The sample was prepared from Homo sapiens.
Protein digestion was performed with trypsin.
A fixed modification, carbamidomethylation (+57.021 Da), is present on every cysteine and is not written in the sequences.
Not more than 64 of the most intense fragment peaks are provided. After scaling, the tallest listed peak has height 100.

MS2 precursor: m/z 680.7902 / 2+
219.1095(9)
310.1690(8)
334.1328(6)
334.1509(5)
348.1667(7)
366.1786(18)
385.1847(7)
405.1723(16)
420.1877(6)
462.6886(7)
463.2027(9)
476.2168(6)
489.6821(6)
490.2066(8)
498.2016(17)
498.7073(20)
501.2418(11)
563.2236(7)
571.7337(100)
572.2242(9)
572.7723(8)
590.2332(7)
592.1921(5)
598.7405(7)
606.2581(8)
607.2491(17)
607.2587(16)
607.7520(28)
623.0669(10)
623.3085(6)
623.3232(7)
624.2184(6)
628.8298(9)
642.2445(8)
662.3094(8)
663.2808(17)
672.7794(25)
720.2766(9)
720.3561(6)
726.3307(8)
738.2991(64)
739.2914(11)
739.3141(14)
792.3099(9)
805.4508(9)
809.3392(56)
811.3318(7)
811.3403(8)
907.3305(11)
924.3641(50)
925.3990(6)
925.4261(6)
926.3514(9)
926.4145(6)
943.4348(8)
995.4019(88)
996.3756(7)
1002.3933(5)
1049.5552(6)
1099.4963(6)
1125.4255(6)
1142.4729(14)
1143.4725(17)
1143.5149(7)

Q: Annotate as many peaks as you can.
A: 738.2991 (y(5)); 809.3392 (y(6)); 405.1723 (y(6)^2+); 924.3641 (y(7)); 462.6886 (y(7)^2+); 995.4019 (y(8)); 498.2016 (y(8)^2+); 1142.4729 (y(9)); 571.7337 (y(9)^2+); 607.2587 (y(10)^2+); 219.1095 (b(2)); 366.1786 (b(3)); 624.2184 (y(4)-NH3); 792.3099 (y(6)-NH3); 907.3305 (y(7)-NH3); 563.2236 (y(9)-NH3^2+); 348.1667 (b(3)-H2O); 598.7405 (b(10)-H2O^2+); 592.1921 (internal PNHY[+79.9663]); 498.7073 (y(8)^2+ iso1); 1143.4725 (y(9) iso1)

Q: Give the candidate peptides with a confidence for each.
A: FAFADAPNHY[+79.9663]K (confidence 0.99)

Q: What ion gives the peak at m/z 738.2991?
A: m/z 738.2991 is identified as y(5), representing the last 5 residues (PNHYK), charge 1+.